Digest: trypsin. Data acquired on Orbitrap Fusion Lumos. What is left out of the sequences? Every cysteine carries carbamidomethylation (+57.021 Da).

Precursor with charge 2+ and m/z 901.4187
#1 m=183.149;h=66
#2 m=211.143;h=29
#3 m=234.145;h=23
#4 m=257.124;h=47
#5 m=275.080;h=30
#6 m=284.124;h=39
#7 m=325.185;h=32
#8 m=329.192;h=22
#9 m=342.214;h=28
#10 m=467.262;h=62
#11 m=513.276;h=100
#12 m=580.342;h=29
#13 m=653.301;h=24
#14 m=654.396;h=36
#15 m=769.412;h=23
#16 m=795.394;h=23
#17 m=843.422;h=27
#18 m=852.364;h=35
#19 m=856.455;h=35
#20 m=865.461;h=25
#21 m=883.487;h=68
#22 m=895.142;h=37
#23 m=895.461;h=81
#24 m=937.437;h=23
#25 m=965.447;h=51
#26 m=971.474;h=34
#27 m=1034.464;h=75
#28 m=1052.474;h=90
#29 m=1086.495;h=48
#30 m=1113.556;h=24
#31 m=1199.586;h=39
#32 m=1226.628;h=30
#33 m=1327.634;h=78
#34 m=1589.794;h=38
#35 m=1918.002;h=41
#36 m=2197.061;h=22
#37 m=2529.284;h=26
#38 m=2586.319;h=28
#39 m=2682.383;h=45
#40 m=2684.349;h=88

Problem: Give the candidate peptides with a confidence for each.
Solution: NCSLGALDQACVPSPGR (prob. 0.99)

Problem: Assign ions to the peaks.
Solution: 513.276 (y5), 1327.634 (y13), 1086.495 (y10), 1199.586 (y11), 971.474 (y9), 275.080 (b2), 843.422 (y8), 329.192 (y3)

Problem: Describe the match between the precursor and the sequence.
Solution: Error -1.0 ppm vs. calculated m/z 901.4196.

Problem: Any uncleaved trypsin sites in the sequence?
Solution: There are none.

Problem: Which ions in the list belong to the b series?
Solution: b2.